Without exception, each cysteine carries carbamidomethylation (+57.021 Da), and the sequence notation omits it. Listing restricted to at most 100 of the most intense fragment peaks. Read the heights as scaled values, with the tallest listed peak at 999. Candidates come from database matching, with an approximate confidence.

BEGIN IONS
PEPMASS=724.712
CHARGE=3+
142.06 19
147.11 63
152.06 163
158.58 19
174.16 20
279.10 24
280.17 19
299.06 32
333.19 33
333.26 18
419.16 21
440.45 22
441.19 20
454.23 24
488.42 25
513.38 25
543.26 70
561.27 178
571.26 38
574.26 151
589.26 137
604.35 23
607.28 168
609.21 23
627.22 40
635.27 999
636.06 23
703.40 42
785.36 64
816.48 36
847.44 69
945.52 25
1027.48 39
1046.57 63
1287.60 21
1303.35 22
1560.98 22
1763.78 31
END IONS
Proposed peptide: PYANQPNIEVTELTNDIIK [probable, 90%]
Elemental formula: C96H154N24O33
Calculated monoisotopic mass: 2171.1110 Da
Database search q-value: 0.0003
Source protein: DNA-directed RNA polymerase RpoA/D/Rpb3-type domain-containing protein (rpb-3, Q93338)
Protein's organism: Caenorhabditis elegans
Order not fixed by the main ion series: P1-Q5, P6-N7, I8-E9, T14-I18
Matched peaks:
* 147.11 = y1
* 574.26 = b5
* 703.40 = y6
* 785.36 = b7
* 816.48 = y7
* 945.52 = y8
* 1027.48 = b9
* 1046.57 = y9

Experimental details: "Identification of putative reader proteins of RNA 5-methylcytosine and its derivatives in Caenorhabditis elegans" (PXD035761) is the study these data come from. Origin (species): Caenorhabditis elegans. Conditions of this sample: material: whole worm lysate, RNA bait pulldown; time: gravid adult; medium: NGM plates with E. coli HB101. The proteins had been digested by trypsin. Instrument of acquisition: Q Exactive. Charge deconvolution was applied to those fragments whose charge was readable.